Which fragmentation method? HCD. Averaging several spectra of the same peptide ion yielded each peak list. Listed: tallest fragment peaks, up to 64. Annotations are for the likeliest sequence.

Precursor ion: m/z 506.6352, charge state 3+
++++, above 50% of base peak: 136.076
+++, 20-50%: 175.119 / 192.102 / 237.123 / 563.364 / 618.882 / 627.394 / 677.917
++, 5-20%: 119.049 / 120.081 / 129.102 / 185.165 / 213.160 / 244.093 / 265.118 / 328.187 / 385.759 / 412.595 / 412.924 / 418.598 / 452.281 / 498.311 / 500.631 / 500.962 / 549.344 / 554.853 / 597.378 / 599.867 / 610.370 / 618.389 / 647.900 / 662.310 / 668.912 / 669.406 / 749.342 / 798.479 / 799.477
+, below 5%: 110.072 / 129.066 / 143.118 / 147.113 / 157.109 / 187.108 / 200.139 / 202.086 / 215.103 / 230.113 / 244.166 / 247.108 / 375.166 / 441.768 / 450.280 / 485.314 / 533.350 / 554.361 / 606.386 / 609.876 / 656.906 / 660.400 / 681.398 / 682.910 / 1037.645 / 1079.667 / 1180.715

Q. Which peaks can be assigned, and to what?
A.
mz,ion
175.119,y1
385.759,y6^2
450.280,y7^2
563.364,y9^2
627.394,y10^2
418.598,y10^3
677.917,y11^2
452.281,y11^3
265.118,b2
157.109,y1-H2O
597.378,y5-NH3
441.768,y7-NH3^2
498.311,y8-NH3^2
554.361,y9-H2O^2
554.853,y9-NH3^2
618.389,y10-H2O^2
618.882,y10-NH3^2
668.912,y11-H2O^2
669.406,y11-NH3^2
247.108,b2-H2O
375.166,b3-H2O
237.123,a2
500.631,precursor-H2O^3
500.962,precursor-NH3^3
230.113,TQ internal
136.076,imm Y

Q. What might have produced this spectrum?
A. YTQLIERLGLRR, very strong